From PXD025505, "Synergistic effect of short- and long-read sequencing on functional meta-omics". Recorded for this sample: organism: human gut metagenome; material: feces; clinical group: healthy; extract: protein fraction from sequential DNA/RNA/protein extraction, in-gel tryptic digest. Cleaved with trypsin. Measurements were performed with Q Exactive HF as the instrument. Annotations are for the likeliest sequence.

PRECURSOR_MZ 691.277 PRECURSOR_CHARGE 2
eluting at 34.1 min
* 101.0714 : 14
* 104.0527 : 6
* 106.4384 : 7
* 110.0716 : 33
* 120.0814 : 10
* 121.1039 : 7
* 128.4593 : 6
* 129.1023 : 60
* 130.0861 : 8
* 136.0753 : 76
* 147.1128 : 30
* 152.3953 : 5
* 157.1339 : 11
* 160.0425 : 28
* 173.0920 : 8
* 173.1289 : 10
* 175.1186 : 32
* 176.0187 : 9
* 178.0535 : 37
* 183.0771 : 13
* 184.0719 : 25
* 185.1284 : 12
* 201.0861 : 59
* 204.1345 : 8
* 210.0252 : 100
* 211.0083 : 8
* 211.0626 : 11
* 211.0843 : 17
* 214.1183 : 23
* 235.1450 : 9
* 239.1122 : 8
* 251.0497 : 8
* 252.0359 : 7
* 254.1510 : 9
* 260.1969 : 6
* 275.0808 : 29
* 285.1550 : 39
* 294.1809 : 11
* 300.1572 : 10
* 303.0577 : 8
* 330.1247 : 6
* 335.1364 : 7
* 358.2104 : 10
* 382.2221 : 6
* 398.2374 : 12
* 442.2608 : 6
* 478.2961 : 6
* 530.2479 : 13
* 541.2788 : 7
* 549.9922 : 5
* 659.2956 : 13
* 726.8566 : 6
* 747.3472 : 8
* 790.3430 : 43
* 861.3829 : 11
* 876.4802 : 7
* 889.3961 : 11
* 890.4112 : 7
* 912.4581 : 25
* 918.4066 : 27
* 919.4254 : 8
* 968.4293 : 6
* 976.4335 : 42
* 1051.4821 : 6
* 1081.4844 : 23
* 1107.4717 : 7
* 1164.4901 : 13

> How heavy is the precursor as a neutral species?
Take the m/z, subtract 1.00728, multiply what remains by 2, and you get 1380.539 Da.

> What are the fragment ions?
{"175.12": "y1", "530.25": "y4", "659.30": "y5", "790.34": "y6", "889.40": "y7", "976.43": "y8", "1107.47": "y9", "1164.49": "y10", "275.08": "b3", "104.05": "immonium M", "110.07": "immonium H"}

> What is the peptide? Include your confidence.
GC[+57.0215]GMSVMEMSHR
P(correct): 99%

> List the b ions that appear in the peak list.
b3.

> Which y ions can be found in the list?
y1, y4, y5, y6, y7, y8, y9 and y10.

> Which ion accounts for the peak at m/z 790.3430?
The signal at m/z 790.3430 is annotated y6: the last 6 residues (MEMSHR), charge 1+.